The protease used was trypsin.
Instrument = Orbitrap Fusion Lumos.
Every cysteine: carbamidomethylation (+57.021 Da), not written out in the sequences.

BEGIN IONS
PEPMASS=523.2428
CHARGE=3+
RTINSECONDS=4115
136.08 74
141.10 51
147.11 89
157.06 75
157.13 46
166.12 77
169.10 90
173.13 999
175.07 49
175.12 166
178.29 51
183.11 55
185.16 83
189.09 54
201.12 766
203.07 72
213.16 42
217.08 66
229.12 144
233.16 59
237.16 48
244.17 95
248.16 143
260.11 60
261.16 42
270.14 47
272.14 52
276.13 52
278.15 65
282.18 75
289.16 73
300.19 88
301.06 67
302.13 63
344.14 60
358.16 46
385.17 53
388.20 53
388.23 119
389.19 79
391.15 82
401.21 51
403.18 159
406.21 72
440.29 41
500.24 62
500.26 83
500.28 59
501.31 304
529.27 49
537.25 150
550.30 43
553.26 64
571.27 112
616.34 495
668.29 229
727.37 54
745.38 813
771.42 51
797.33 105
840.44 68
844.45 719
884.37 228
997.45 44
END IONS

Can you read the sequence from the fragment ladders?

The 3+ precursor at m/z 523.2428 corresponds to a neutral mass of 1566.707 Da.

y ladder, starting at 19.018 for water plus a proton, read from the C-terminus:
y1 147.11: +128.09 = K
y2 278.15: +131.04 = M
y3 406.21: +128.06 = Q
y4 537.25: +131.04 = M
y5 668.29: +131.04 = M
y6 797.33: +129.04 = E
y7 884.37: +87.04 = S
y8 997.45: +113.08 = L/I
Last y ion to MH+: 570.26 = an unread stretch

The b-ion series, read from the N-terminus, with a start of 1.007 (one proton):
b2 203.07: +202.06 = possibly A + M, or D + S (order not shown)
b3 302.13: +99.06 = V
b4 403.18: +101.05 = T
b5 500.24: +97.06 = P
b6 571.27: +71.03 = A

Putting the steps together: <gap 202.06>VTPALSEMMQMK. This is not a full sequence. Mass does not tell L from I, so L stands for either.

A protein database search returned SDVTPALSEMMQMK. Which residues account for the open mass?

202.06 Da is SD, whose residues add up to 202.059.
Its calculated mass is 1566.709 Da, and the precursor gives 1566.707.

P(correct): 0.99
Annotation: y1 = 147.11, a2 = 175.07, b2 = 203.07, y2 = 278.15, b3 = 302.13, b4-H2O = 385.17, y3-H2O = 388.20, y3-NH3 = 389.19, b4 = 403.18, y3 = 406.21, b5 = 500.24, y4 = 537.25, b6-H2O = 553.26, b6 = 571.27, y5 = 668.29, y6 = 797.33, y7 = 884.37, y8 = 997.45